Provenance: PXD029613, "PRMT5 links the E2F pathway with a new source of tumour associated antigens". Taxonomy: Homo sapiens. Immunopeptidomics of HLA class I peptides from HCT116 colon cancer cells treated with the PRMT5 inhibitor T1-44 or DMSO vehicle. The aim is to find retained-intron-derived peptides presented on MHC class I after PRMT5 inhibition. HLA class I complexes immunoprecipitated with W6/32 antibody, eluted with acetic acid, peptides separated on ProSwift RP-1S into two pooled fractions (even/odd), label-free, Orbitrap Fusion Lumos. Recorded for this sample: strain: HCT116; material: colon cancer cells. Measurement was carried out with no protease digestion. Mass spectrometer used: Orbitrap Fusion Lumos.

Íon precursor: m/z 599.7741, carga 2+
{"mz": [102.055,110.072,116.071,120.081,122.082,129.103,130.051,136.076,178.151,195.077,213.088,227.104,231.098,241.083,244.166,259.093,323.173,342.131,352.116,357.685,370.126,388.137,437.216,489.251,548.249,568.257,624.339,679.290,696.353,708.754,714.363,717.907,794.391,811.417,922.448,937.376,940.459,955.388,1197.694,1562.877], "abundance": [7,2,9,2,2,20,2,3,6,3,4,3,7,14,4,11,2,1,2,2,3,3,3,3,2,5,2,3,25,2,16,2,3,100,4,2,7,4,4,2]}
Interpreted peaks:
mz,ion
811.417,y7
696.353,int. PPQNMK
714.363,y6
241.083,b2-18
259.093,b2
116.071,y1
231.098,a2
102.055,a1
940.459,y8
568.257,int. PPQNM
244.166,y2
922.448,y8-18
955.388,b8
794.391,y7-17
370.126,b3-18
489.251,y4
227.104,int. EP
437.216,int. PPQN
388.137,b3
357.685,y6^2
937.376,b8-18
323.173,int. PPQ
Sequence: EEEPPQNMKP
Conf.: confident
Modifications: none
Molecular formula: C50H79N13O19S
Calculated mass: 1197.5336 Da
Precursor error: +0.0 ppm
Bond coverage: 6 of 9
Protein match: Eukaryotic translation initiation factor 2A (EIF2A, Q9BY44)
Location: 463-472
Observed mass: 1197.534 Da
Order not shown by the fragments: P5-Q6, N7-M8